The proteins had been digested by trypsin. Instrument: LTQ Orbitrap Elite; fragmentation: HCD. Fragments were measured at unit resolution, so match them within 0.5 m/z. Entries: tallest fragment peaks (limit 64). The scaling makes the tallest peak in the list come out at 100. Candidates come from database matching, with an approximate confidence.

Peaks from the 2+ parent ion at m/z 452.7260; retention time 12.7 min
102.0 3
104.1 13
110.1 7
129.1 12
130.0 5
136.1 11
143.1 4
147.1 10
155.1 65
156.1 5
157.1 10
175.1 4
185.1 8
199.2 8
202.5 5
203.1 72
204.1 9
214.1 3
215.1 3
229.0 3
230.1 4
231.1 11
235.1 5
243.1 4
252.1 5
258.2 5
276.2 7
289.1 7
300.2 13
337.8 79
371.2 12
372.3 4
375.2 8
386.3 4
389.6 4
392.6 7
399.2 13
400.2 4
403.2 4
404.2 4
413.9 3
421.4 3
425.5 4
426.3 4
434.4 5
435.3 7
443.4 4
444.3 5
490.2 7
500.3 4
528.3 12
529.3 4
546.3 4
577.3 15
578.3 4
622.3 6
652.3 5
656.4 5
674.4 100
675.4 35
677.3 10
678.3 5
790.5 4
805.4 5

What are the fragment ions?
147.1 → y1 +K
276.2 → y2 +E
375.2 → y3 +V
490.2 → y4 +D
577.3 → y5 +S
674.4 → y6 +P
337.8 → y6^2+
805.4 → y7 +M
403.2 → y7^2+
231.1 → b2 +VM
129.1 → y1-H2O
258.2 → y2-H2O
656.4 → y6-H2O
203.1 → a2
300.2 → a3
104.1 → Imm-M
578.3 → y5 M+1
675.4 → y6 M+1

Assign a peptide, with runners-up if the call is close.
VMPSDVEK - confident, 99%